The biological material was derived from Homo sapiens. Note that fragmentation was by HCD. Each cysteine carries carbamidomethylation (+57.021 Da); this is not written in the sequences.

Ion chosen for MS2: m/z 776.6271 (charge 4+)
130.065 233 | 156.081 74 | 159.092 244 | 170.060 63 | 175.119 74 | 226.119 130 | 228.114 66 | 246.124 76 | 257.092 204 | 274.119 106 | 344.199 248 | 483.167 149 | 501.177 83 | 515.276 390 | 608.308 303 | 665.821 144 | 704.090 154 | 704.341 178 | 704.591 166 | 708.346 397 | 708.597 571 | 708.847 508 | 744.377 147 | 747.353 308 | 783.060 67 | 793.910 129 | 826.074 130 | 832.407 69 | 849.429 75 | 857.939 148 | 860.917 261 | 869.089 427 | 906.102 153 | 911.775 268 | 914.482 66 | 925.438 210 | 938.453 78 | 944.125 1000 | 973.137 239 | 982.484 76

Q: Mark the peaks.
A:
- 175.12: y1
- 344.20: y5(2+)
- 515.28: y8(2+)
- 608.31: y10(2+)
- 665.82: y11(2+)
- 747.35: y12(2+)
- 832.41: y14(2+)
- 860.92: y15(2+)
- 925.44: y16(2+)
- 783.06: y20(3+)
- 826.07: y21(3+)
- 869.09: y22(3+)
- 911.78: y23(3+)
- 944.13: y24(3+)
- 708.35: y24(4+)
- 973.14: y25(3+)
- 274.12: b2
- 246.12: a2
- 226.12: int PQ
- 159.09: immonium W
- 708.60: y24(4+) isotope
- 708.85: y24(4+) 2nd isotope

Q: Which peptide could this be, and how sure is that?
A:
1) WSPQEEDRIIEGGIYDADLNDERVQR	0.99